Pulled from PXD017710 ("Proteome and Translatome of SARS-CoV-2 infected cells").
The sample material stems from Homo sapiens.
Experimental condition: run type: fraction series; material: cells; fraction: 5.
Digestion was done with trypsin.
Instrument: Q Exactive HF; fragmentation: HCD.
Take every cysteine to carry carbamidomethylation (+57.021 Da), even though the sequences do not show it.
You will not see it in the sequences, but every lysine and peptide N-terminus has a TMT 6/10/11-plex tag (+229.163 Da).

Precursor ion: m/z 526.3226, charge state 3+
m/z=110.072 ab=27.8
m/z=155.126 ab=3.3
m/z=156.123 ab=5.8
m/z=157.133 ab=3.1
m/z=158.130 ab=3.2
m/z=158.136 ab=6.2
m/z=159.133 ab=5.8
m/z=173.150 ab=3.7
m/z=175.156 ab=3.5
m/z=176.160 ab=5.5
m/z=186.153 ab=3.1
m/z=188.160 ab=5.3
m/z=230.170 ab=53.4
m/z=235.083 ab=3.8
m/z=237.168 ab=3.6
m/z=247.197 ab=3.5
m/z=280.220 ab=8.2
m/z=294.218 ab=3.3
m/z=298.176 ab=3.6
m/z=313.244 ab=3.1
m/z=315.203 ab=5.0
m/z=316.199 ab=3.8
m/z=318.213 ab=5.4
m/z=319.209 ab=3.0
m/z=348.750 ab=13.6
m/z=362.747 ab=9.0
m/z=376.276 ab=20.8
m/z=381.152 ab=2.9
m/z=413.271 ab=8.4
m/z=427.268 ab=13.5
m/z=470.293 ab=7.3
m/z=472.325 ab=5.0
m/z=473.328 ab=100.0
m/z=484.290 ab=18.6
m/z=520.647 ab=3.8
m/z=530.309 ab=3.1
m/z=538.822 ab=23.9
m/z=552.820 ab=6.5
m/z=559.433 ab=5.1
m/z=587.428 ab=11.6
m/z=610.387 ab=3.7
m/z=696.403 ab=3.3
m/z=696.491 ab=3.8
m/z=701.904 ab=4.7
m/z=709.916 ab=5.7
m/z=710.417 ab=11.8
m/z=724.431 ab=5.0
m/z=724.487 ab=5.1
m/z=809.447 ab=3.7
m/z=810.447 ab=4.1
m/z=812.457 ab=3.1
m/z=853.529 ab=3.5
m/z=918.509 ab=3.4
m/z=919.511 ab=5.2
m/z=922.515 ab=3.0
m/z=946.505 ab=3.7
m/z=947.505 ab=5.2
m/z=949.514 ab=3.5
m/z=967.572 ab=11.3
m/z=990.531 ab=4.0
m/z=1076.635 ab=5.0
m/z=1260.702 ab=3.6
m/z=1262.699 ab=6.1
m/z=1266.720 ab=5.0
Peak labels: 110.07 imm. H, 230.17 cleaved tag, 237.17 y2^2, 294.22 b1^2, 362.75 b2^2, 376.28 y1, 381.15 internal HEN, 427.27 b3^2, 473.33 y2, 484.29 b4^2, 520.65 parent-NH3^3, 552.82 b5^2, 559.43 a1, 587.43 b1, 610.39 y3, 696.49 a2, 724.43 y4, 724.49 b2, 853.53 b3, 967.57 b4, 990.53 y6
ID: KHENHPK (prob. 99%)
Modified residues: only the fixed ones
Chemical formula: C62[13C]12H120N17[15N]3O17
Theoretical neutral mass: 1575.9454 Da
Mass error: +0.4 ppm
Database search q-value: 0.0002
Protein match: Nucleobindin-2 (NUCB2, P80303)
Protein positions: 213-219
Species: Homo sapiens
Residues whose order the peaks leave open: none